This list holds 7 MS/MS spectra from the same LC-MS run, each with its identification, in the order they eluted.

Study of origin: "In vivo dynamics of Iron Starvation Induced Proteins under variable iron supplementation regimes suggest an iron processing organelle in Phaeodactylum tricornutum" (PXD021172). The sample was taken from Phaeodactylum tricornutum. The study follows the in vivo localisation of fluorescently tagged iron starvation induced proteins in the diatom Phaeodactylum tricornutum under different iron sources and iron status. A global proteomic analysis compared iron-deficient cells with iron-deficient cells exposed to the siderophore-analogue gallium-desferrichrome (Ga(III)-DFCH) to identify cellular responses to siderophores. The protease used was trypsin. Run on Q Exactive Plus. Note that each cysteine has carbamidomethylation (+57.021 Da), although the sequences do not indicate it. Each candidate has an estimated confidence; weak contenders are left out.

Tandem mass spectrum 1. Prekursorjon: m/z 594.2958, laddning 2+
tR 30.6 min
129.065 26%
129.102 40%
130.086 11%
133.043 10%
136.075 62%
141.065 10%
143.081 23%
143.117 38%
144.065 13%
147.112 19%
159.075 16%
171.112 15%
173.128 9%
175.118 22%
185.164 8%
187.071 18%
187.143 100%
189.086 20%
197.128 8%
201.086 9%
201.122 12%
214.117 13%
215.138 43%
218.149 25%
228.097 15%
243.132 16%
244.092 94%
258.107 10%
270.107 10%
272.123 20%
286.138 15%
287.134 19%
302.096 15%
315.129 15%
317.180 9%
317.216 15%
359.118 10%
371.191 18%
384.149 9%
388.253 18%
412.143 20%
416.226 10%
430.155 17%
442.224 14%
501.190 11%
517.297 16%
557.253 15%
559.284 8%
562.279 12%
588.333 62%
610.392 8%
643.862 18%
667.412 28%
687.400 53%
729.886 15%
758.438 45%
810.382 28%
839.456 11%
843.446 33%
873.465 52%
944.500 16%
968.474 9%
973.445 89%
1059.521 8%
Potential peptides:
* AGDADAVAEAVAK: 90%
Molecular formula: C49H82N14O20
Observed mass: 1186.577 Da
Order taken from the database: A1-G2
Annotated peaks:
129.065: b2
129.102: y1-H2O
130.086: y1-NH3
147.112: y1
201.122: y2-NH3
218.149: y2
244.092: b3
258.107: internal ADA
272.123: internal AEA
286.138: internal DAV
287.134: a4
302.096: internal DAD
315.129: b4
317.216: y3
359.118: internal GDAD
371.191: internal AVAE
388.253: y4
412.143: b5-H2O
430.155: b5
501.190: b6
517.297: y5
588.333: y6
687.400: y7
758.438: y8
873.465: y9
944.500: y10
1059.521: y11

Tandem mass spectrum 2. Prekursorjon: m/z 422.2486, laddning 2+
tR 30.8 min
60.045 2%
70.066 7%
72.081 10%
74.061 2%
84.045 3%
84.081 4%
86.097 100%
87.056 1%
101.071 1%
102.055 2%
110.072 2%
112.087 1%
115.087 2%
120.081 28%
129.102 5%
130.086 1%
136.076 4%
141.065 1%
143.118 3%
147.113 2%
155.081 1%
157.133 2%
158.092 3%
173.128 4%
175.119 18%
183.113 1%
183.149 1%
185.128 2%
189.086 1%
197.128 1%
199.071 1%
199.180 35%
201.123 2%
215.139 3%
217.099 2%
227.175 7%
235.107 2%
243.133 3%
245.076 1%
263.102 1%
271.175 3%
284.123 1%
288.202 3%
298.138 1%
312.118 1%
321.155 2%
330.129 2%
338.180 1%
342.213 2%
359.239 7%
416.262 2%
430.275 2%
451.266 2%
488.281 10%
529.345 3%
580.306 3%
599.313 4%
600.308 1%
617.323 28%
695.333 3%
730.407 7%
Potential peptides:
* LLEEAIR: 99%
Molecular formula: C37H66N10O12
Observed mass: 842.483 Da
Order taken from the database: none
Annotated peaks:
84.045: imm E-H2O
86.097: imm L/I
102.055: imm E
112.087: imm R-NH3
157.133: internal AI-CO
158.092: y1-NH3
175.119: y1
185.128: internal AI
199.180: a2
215.139: internal LE-CO
227.175: b2
243.133: internal LE
271.175: y2-NH3
288.202: y2
312.118: internal EEA-H2O
330.129: internal EEA
342.213: y3-NH3
359.239: y3
488.281: y4
599.313: y5-H2O
617.323: y5
730.407: y6

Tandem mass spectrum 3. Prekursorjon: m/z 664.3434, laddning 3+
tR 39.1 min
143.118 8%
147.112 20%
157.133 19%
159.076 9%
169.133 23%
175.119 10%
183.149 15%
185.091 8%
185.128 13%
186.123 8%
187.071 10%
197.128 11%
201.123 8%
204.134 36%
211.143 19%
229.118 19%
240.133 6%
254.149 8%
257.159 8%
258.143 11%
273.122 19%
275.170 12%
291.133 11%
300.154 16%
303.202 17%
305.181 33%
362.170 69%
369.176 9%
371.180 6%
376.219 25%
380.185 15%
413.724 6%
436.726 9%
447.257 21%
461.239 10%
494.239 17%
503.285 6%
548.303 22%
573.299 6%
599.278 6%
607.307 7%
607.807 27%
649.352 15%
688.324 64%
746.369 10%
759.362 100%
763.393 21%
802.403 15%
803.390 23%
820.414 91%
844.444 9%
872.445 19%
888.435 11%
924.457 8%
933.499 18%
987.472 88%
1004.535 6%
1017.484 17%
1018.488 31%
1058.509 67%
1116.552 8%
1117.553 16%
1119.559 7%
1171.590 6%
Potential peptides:
* VRDTTDALDALGNTTAATGK: 90%
Molecular formula: C81H139N25O33
Observed mass: 1990.008 Da
Order taken from the database: V1-T5
Annotated peaks:
147.112: y1
157.133: internal AL-CO
159.076: internal TG
185.128: internal AL
186.123: y2-H2O
187.071: internal DA
201.123: internal LD-CO
204.134: y2
229.118: internal LD
300.154: internal DAL
305.181: y3
371.180: b7-H2O^2
376.219: y4
380.185: b7^2
436.726: b8^2
447.257: y5
494.239: b9^2
548.303: y6
573.299: b5
649.352: y7
688.324: b6
746.369: y8-NH3
759.362: b7
763.393: y8
802.403: y9-H2O
803.390: y9-NH3
820.414: y9
872.445: b8
933.499: y10
987.472: b9
1004.535: y11
1058.509: b10
1119.559: y12
1171.590: b11

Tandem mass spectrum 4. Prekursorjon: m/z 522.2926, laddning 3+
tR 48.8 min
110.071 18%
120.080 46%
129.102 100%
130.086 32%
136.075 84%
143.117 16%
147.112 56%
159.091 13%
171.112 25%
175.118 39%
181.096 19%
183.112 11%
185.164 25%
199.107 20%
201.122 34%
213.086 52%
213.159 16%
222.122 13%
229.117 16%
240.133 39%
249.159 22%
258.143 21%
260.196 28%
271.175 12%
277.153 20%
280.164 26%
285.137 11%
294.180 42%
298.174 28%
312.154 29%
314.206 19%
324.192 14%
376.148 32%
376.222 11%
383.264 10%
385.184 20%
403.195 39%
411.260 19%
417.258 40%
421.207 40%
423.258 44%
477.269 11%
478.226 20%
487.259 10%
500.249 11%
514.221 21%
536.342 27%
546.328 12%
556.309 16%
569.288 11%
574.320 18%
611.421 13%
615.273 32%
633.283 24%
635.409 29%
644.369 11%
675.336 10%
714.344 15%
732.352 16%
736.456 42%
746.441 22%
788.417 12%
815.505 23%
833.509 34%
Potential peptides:
* EKYPDVPTVIYIK: 99%
Molecular formula: C75H117N15O21
Observed mass: 1563.856 Da
Order taken from the database: E1-K2, P4-D5
Annotated peaks:
129.102: y1-H2O
130.086: y1-NH3
136.075: imm Y
147.112: y1
171.112: internal PT-CO
181.096: internal PT-H2O
183.112: internal TV-H2O
185.164: internal VI-CO
199.107: internal PT
201.122: internal TV
213.086: internal PD
213.159: internal VI
240.133: b2-H2O
249.159: internal IY-CO
258.143: b2
260.196: y2
277.153: internal IY
280.164: internal VPT-H2O
298.174: internal VPT
312.154: internal PDV
314.206: internal TVI
376.148: internal YPD
376.222: internal VIY
403.195: b3-H2O
411.260: internal PTVI
417.258: y7^2
421.207: b3
423.258: y3
477.269: internal TVIY
500.249: b4-H2O
536.342: y4
574.320: internal PTVIY
615.273: b5-H2O
633.283: b5
635.409: y5
714.344: b6-H2O
732.352: b6
736.456: y6
815.505: y7-H2O
833.509: y7

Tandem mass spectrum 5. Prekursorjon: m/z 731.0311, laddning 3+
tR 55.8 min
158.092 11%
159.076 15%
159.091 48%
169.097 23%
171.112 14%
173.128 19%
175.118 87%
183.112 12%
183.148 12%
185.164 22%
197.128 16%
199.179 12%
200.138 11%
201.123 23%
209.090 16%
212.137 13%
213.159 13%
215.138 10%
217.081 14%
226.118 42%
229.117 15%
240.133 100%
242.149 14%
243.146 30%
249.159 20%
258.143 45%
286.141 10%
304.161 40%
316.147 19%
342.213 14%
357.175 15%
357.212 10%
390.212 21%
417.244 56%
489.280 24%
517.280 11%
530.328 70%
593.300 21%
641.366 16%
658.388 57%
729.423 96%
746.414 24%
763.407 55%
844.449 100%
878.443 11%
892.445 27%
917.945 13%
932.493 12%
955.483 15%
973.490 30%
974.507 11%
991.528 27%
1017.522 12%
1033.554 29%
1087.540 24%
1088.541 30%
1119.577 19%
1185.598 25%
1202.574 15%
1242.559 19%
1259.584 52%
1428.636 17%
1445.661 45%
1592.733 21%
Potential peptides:
* GSIVNKFWGDNEDAQLLER: 99%
Molecular formula: C96H147N27O32
Observed mass: 2190.071 Da
Order taken from the database: G1-I3, N5-K6, G9-D10
Annotated peaks:
158.092: y1-NH3
159.091: imm W
173.128: internal SI-CO
175.118: y1
183.112: internal SI-H2O
185.164: internal IV-CO
201.123: internal SI
213.159: internal IV
240.133: b3-H2O
242.149: internal QL
243.146: internal NK
258.143: b3
304.161: y2
342.213: internal VNK
357.212: b4
390.212: internal NKF
417.244: y3
489.280: internal VNKF
530.328: y4
641.366: y5-NH3
658.388: y5
729.423: y6
746.414: b7
844.449: y7
917.945: y15^2
932.493: b8
955.483: y8-H2O
973.490: y8
1087.540: y9
1088.541: y9 isotope
1242.559: y11-NH3
1259.584: y11
1428.636: y12-NH3
1445.661: y12
1592.733: y13

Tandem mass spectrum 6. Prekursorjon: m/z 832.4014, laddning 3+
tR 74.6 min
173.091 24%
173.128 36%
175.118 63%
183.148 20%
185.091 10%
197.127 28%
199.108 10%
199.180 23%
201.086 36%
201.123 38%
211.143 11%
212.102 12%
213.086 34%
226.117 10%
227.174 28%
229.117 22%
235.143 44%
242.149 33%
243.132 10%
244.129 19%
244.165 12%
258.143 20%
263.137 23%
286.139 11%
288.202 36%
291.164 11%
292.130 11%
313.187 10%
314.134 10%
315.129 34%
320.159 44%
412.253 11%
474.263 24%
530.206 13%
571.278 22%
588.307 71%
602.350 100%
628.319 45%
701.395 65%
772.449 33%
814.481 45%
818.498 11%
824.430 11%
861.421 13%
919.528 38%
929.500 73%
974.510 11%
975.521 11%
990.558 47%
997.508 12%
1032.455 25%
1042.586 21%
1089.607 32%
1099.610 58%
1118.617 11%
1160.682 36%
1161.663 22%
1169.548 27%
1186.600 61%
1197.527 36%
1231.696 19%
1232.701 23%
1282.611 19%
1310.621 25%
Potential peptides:
* AENPTDTDYQNFGLDLINGEIR: 90%
Molecular formula: C107H163N29O40
Observed mass: 2494.182 Da
Order taken from the database: A1-E2, P4-F12, G19-E20
Annotated peaks:
173.091: a2
175.118: y1
201.086: b2
286.139: internal GLD
288.202: y2
314.134: internal PTD
315.129: b3
474.263: y4
530.206: internal PTDTD
571.278: y5-NH3
588.307: y5
701.395: y6
814.481: y7
929.500: y8
1042.586: y9
1099.610: y10

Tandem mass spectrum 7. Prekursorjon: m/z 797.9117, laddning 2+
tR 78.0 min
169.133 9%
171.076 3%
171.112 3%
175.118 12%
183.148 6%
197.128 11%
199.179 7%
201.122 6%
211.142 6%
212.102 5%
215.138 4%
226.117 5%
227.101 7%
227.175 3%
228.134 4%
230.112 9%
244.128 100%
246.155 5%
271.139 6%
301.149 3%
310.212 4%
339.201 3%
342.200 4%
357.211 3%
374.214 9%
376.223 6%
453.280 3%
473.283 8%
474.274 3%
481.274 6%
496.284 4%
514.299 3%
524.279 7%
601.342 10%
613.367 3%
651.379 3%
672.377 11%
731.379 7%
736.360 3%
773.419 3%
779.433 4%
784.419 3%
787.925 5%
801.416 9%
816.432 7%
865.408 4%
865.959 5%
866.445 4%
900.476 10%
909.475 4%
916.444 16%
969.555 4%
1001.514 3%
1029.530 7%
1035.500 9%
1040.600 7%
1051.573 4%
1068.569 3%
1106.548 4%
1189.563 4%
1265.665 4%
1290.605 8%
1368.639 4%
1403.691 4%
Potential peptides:
* LLDFAGLEFDDAIR: 90%
Molecular formula: C73H111N17O23
Observed mass: 1593.809 Da
Order taken from the database: G6-L7, F9-D10, D11-I13
Annotated peaks:
175.118: y1
199.179: a2
227.175: b2
342.200: b3
474.274: y4
736.360: y6
865.408: y7
1035.500: y9
1106.548: y10
1368.639: y12